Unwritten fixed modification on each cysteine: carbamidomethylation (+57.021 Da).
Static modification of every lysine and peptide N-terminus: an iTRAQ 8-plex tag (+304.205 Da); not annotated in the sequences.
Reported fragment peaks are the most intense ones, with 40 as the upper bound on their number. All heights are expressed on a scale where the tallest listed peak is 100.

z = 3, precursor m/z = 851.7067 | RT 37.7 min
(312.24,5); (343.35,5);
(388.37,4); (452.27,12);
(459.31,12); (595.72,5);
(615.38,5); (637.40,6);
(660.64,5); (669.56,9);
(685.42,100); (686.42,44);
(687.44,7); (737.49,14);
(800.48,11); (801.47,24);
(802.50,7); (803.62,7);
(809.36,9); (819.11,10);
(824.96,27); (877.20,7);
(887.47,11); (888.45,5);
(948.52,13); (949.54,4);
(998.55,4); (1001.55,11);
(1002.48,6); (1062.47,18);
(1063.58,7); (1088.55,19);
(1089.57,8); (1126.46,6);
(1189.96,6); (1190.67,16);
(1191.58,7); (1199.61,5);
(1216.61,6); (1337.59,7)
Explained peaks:
ion	m/z
y2 +HR	312.24
y3 +F	459.31
y5 +PE	685.42
y5^2	343.35
y6 +D	800.48
y7 +S	887.47
y8 +N	1001.55
y9 +S	1088.55
y10 +Q	1216.61
b1 +M[Oxidation]	452.27
b2 +Y	615.38
b4 +AD	801.47
b5 +F	948.52
b6 +N	1062.47
b7 +Q	1190.67
b8 +M[Oxidation]	1337.59
b8^2	669.56
b17^2	1189.96
y10-17	1199.61
y12-18^2	737.49
b11-18^2	824.96
b4 isotope	802.50
y7 isotope	888.45
b5 isotope	949.54
y8 isotope	1002.48
b6 isotope	1063.58
y9 isotope	1089.57
b7 isotope	1191.58
Top hit: M[Oxidation]YADFNQM[Oxidation]QSNSDPEFHR (prob. 99%)
Elemental formula: C101[13C]7H157N30[15N]O37S2
Precursor error: -0.8 ppm
Explained intensity: 77%
Cleavages seen: 15 of 17
Protein: BCLAF1 and THRAP3 family member 3 (Bclaf3, B2GUW9)
Location: 507-524
Observed mass: 2552.098 Da

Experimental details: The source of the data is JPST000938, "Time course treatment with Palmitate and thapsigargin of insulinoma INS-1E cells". The sample was sourced from Rattus rattus. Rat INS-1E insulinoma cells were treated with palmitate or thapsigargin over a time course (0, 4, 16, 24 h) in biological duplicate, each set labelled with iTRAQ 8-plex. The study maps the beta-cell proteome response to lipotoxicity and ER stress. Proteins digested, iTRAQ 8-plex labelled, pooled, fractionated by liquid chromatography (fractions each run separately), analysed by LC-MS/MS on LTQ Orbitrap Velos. Digestion of the proteins employed trypsin. The spectra come from LTQ Orbitrap Velos, and fragmentation was by CID. Low-resolution MS/MS; allow 0.5 m/z on fragment masses.